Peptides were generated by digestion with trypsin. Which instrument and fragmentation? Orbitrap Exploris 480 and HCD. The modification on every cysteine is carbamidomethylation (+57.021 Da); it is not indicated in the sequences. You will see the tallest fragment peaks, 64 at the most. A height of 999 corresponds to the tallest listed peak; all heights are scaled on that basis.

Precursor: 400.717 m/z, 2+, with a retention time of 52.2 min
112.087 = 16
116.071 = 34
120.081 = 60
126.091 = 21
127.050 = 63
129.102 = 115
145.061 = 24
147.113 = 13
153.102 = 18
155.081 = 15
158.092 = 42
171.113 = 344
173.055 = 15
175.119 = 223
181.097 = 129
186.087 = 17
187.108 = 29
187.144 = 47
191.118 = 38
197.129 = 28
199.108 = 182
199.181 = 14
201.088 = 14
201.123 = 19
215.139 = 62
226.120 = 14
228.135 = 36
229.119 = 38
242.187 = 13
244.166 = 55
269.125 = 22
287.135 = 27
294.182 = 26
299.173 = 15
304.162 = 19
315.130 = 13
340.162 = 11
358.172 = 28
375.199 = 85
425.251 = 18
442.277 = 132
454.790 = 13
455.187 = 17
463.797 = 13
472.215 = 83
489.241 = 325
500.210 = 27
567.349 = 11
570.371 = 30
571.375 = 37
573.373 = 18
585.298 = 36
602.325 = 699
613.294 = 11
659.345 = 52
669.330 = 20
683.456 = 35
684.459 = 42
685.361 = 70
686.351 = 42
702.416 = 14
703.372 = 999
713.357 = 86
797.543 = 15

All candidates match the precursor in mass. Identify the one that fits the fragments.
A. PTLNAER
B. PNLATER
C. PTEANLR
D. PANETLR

The answer is A. Ion matches (b and y): 7 for A, 3 for B, 4 for C and 2 for D.

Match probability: 0.99
Fragment assignments:
112.087 imm. R-NH3
158.092 y1-NH3
171.113 a2
175.119 y1
181.097 b2-H2O
186.087 internal-NA
187.144 internal-TL-CO
197.129 internal-TL-H2O
199.108 b2
201.088 internal-AE
215.139 internal-TL
228.135 internal-LN
287.135 y2-NH3
294.182 b3-H2O
299.173 internal-LNA
304.162 y2
315.130 internal-NAE
358.172 y3-NH3
375.199 y3
472.215 y4-NH3
489.241 y4
585.298 y5-NH3
602.325 y5
685.361 y6-H2O
686.351 y6-NH3
703.372 y6